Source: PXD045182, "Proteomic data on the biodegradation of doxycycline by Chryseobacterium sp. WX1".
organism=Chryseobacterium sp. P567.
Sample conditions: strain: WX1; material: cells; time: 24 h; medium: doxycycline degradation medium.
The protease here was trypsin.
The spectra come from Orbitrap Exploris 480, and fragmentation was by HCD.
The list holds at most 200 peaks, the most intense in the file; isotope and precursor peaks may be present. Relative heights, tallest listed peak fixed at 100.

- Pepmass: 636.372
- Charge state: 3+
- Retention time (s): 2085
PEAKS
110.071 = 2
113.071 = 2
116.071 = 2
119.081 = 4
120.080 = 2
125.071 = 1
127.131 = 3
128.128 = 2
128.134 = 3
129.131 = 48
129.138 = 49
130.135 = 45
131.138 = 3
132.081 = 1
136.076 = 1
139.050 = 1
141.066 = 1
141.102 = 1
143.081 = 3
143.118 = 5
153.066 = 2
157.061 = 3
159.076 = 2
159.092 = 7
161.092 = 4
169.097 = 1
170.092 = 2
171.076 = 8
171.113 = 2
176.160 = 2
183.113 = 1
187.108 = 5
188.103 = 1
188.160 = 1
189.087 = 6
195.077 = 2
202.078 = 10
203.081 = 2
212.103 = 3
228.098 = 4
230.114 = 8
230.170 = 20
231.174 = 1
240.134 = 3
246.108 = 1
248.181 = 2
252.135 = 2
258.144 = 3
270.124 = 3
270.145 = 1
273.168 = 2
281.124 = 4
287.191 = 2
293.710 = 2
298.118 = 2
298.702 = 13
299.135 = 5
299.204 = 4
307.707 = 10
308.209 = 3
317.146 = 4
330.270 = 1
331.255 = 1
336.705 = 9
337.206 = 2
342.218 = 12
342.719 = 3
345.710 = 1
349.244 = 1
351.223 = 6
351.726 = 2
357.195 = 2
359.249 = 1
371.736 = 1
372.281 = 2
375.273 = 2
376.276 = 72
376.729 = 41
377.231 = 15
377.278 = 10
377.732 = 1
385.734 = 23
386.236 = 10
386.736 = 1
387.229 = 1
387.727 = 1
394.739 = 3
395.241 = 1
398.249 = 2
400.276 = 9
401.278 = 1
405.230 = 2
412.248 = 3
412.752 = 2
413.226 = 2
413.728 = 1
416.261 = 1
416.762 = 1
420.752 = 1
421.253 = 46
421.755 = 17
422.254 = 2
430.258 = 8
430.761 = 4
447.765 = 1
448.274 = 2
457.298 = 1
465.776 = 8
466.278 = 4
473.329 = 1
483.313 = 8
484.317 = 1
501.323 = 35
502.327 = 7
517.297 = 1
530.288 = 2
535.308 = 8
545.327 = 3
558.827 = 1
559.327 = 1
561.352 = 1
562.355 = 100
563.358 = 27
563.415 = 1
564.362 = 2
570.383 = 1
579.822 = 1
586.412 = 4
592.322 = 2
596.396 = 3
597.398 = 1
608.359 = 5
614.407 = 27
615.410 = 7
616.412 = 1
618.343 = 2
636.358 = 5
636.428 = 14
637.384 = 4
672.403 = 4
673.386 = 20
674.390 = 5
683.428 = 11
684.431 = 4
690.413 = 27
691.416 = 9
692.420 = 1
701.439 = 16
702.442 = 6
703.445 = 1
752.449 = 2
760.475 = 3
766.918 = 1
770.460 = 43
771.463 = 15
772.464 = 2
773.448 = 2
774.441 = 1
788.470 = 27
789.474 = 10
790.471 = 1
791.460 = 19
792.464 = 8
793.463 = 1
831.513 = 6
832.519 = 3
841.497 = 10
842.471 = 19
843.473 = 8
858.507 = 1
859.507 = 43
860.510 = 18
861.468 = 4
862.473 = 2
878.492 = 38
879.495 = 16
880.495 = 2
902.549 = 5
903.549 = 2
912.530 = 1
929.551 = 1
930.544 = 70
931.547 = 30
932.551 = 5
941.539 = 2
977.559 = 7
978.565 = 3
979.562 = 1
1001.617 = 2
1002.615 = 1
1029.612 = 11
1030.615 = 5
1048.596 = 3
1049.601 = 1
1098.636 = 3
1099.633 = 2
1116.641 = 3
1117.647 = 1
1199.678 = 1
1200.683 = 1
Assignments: [(376.28, "y1 +K[TMT6plex]"), (562.36, "y2 +W"), (690.41, "y3 +Q"), (345.71, "y3²⁺"), (791.46, "y4 +T"), (878.49, "y5 +S"), (977.56, "y6 +V"), (1048.60, "y7 +A"), (287.19, "b1 +[TMT6plex]-G"), (400.28, "b2 +I"), (501.32, "b3 +T"), (614.41, "b4 +I"), (701.44, "b5 +S"), (788.47, "b6 +S"), (859.51, "b7 +A"), (930.54, "b8 +A"), (1029.61, "b9 +V"), (1116.64, "b10 +S"), (359.25, "y1-NH3"), (545.33, "y2-NH3"), (273.17, "y2-NH3²⁺"), (672.40, "y3-H2O"), (673.39, "y3-NH3"), (773.45, "y4-H2O"), (774.44, "y4-NH3"), (387.23, "y4-H2O²⁺"), (861.47, "y5-NH3"), (483.31, "b3-H2O"), (596.40, "b4-H2O"), (683.43, "b5-H2O"), (770.46, "b6-H2O"), (841.50, "b7-H2O"), (912.53, "b8-H2O"), (1098.64, "b10-H2O"), (1199.68, "b11-H2O"), (372.28, "a2"), (473.33, "a3"), (586.41, "a4"), (760.48, "a6"), (831.51, "a7"), (902.55, "a8"), (1001.62, "a9"), (141.07, "internal-SA-H2O"), (143.08, "internal-AA"), (143.12, "internal-AV-CO"), (159.08, "internal-SA"), (161.09, "internal-ST-CO"), (169.10, "internal-VS-H2O"), (171.08, "internal-ST-H2O"), (171.11, "internal-AV"), (187.11, "internal-VS"), (189.09, "internal-ST"), (212.10, "internal-TQ-H2O"), (228.10, "internal-SSA-H2O"), (230.11, "internal-TQ"), (240.13, "internal-AVS-H2O"), (246.11, "internal-SSA"), (258.14, "internal-AVS"), (299.14, "internal-STQ-H2O"), (317.15, "internal-STQ"), (159.09, "imm W"), (230.17, "whole tag"), (127.13, "reporter"), (128.13, "reporter"), (128.13, "reporter"), (129.13, "reporter"), (129.14, "reporter"), (130.14, "reporter"), (131.14, "reporter"), (231.17, "whole tag iso1"), (377.28, "y1 iso1"), (387.73, "y4-H2O²⁺ iso1"), (401.28, "b2 iso1"), (484.32, "b3-H2O iso1"), (502.33, "b3 iso1"), (563.36, "y2 iso1"), (564.36, "y2 iso2"), (597.40, "b4-H2O iso1"), (615.41, "b4 iso1"), (616.41, "b4 iso2"), (674.39, "y3-NH3 iso1"), (684.43, "b5-H2O iso1"), (691.42, "y3 iso1"), (692.42, "y3 iso2"), (702.44, "b5 iso1"), (703.45, "b5 iso2"), (771.46, "b6-H2O iso1"), (772.46, "b6-H2O iso2"), (789.47, "b6 iso1"), (790.47, "b6 iso2"), (792.46, "y4 iso1"), (793.46, "y4 iso2"), (832.52, "a7 iso1"), (860.51, "b7 iso1"), (862.47, "y5-NH3 iso1"), (879.50, "y5 iso1"), (880.50, "y5 iso2"), (903.55, "a8 iso1"), (931.55, "b8 iso1"), (932.55, "b8 iso2"), (978.57, "y6 iso1"), (979.56, "y6 iso2"), (1002.62, "a9 iso1"), (1030.62, "b9 iso1"), (1049.60, "y7 iso1"), (1099.63, "b10-H2O iso1"), (1117.65, "b10 iso1"), (1200.68, "b11-H2O iso1")]
Rank 1: [TMT6plex]-GITISSAAVSTQWK[TMT6plex]
Probability: 0.99
Alternatives: none
PTMs: a TMT 6/10/11-plex tag on the N-terminus and a TMT 6/10/11-plex tag on K14; Theoretical neutral mass: 1906.0930 Da; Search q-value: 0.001; Observed mass: 1906.094 Da; Residues the ladder does not order: none